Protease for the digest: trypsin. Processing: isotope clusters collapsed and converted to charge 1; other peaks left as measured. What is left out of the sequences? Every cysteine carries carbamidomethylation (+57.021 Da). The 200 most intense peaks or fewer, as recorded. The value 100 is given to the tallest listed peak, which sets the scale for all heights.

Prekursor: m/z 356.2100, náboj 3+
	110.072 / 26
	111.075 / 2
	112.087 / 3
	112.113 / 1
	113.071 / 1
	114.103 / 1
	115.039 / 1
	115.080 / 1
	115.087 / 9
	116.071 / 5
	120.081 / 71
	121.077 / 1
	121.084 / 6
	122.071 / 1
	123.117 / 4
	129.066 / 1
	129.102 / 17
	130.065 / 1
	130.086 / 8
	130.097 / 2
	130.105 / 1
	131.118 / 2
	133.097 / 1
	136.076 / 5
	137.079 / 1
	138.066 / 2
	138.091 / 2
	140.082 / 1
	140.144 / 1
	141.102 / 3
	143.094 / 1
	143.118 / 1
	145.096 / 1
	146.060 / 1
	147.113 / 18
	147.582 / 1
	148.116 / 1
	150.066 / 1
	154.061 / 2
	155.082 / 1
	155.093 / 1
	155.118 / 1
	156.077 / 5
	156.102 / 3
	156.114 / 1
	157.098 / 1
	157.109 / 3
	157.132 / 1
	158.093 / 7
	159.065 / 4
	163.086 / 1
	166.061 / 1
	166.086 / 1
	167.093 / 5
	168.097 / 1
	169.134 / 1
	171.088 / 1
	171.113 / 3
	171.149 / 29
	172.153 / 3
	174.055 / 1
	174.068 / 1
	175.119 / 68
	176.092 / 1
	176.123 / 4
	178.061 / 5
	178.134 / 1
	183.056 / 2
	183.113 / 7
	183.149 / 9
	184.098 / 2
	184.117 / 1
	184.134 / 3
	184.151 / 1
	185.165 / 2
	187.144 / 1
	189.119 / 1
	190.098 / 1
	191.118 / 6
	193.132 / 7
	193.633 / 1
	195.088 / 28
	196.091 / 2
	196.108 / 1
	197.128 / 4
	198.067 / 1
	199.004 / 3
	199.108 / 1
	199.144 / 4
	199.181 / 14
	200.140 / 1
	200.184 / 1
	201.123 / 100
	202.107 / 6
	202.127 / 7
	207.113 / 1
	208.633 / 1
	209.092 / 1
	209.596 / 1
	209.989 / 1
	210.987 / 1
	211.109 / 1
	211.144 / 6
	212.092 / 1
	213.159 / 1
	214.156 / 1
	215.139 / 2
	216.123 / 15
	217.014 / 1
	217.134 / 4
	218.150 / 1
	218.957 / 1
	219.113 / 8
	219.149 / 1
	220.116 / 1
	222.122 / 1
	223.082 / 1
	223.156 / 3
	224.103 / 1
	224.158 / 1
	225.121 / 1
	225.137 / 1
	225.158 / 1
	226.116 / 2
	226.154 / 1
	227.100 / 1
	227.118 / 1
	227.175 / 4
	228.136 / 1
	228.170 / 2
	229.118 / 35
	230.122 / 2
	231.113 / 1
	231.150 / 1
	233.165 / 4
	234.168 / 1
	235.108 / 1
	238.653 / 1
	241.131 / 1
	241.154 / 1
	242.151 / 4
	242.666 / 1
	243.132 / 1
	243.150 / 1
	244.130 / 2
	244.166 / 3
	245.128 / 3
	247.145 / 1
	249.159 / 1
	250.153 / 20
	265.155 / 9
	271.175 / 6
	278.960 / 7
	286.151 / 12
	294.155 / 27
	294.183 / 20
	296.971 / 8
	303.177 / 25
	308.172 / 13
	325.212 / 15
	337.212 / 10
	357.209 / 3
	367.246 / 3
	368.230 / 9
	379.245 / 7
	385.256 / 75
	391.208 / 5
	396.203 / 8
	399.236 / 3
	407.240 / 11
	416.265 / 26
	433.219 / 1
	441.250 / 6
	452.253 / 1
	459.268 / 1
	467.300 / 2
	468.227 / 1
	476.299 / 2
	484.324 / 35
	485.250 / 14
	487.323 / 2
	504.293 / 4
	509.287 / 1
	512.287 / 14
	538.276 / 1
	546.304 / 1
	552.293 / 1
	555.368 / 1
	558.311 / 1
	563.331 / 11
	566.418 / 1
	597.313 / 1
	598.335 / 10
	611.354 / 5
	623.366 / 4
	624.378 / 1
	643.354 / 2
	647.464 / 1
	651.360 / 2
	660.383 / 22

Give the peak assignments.
- 175.119: y1
- 303.177: y2
- 416.265: y3
- 208.633: y3 2+
- 563.331: y4
- 660.383: y5
- 157.098: b2
- 294.155: b3
- 147.582: b3 2+
- 407.240: b4
- 504.293: b5
- 651.360: b6
- 157.109: y1-H2O
- 158.093: y1-NH3
- 286.151: y2-NH3
- 399.236: y3-NH3
- 546.304: y4-NH3
- 643.354: y5-NH3
- 129.102: a2
- 379.245: a4
- 476.299: a5
- 623.366: a6
- 308.172: int. GHL
- 110.072: Imm-H
- 112.087: Imm-R-NH3
- 120.081: Imm-F
- 111.075: Imm-H M+1
- 121.084: Imm-F M+1
- 176.123: y1 M+1

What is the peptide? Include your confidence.
VGHLPFLQR
P(correct): 99%